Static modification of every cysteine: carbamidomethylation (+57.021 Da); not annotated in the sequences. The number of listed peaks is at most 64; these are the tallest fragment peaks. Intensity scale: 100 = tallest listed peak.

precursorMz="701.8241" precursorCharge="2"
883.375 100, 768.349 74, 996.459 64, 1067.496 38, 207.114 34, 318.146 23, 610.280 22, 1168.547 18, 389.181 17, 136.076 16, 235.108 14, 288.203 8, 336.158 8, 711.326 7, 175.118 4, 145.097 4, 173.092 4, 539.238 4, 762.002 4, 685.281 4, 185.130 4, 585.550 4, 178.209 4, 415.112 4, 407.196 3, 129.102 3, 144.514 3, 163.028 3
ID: AYTALDGTAFCGR
Reliability: very high
Lower-ranked matches: -
Modifications: only the fixed ones
Chemical formula: C60H91N17O20S
Backbone bonds with an ion: 9 of 12
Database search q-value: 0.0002
Source protein: Probable RNA-binding protein 19 (LOC113499013, A0A7E5W3E5)
Taxon: Trichoplusia ni
Observed mass: 1401.634 Da
Order taken from the database: A1-Y2, F10-G12
Annotated peaks: y(1) 175.118; y(4) 539.238; y(5) 610.280; y(6) 711.326; y(7) 768.349; y(8) 883.375; y(9) 996.459; y(10) 1067.496; y(11) 1168.547; b(2) 235.108; b(3) 336.158; b(4) 407.196; b(3)-H2O 318.146; b(4)-H2O 389.181; a(2) 207.114; internal TA-CO 145.097; internal TA 173.092; internal AL 185.130; imm(Y) 136.076

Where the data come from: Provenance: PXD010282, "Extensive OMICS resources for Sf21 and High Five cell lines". Species listed for the study: Spodoptera frugiperda and Trichoplusia ni. Conditions of this sample: strain: High Five; material: cells; extract: tryptic peptides, high pH reversed-phase prefractionated; method: MaxQuant Andromeda peak list, HCD FTMS. The protein sample was treated with trypsin for digestion. Fragment peaks have been charge-reduced to 1+ wherever their charge could be determined.